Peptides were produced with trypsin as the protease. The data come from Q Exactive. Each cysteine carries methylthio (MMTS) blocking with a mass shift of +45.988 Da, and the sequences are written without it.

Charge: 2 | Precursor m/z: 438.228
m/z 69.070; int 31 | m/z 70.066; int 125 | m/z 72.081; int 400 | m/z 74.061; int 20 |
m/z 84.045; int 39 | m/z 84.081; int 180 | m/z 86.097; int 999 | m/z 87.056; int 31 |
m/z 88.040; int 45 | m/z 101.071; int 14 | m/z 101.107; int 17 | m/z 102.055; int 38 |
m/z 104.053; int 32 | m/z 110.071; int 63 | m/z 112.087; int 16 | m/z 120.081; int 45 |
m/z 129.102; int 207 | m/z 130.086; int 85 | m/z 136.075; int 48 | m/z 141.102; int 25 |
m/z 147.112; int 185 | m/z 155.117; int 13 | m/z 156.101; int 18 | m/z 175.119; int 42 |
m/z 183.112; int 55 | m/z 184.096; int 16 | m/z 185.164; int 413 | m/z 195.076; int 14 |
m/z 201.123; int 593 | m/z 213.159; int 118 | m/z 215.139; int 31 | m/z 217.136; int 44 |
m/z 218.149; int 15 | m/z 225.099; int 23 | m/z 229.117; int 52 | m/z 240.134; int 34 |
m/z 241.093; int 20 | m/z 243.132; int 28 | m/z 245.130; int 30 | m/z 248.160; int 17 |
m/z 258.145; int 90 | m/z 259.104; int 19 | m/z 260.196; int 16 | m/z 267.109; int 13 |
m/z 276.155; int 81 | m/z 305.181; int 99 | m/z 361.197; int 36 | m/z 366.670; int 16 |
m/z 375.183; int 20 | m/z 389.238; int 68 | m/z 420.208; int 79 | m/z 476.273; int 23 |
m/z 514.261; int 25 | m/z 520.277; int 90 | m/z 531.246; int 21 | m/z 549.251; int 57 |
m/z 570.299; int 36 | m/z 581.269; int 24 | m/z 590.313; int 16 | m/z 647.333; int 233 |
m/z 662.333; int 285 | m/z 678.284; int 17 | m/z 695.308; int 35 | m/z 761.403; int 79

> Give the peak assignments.
86.097	L/I immonium
201.123	a2
647.333	y6
129.102	y1-H2O
147.112	y1
84.081	K-NH3 immonium
258.145	a3
130.086	y1-NH3
276.155	y2
389.238	y3
229.117	b2
88.040	a1
84.045	E-H2O immonium
102.055	E immonium
215.139	int LE-CO
87.056	N immonium
243.132	int LE
476.273	y4
241.093	int GNS-H2O
259.104	int GNS
101.107	K immonium
590.313	y5

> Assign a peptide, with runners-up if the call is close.
DLGNSLEK
Conf.: very high
Likely also present: IVLEDGTK, 2+, precursor 437.75. Ions: b2 213.159, y2 248.160, y3 305.181, y4 420.208, y5 549.251, y6 662.333, y7 761.403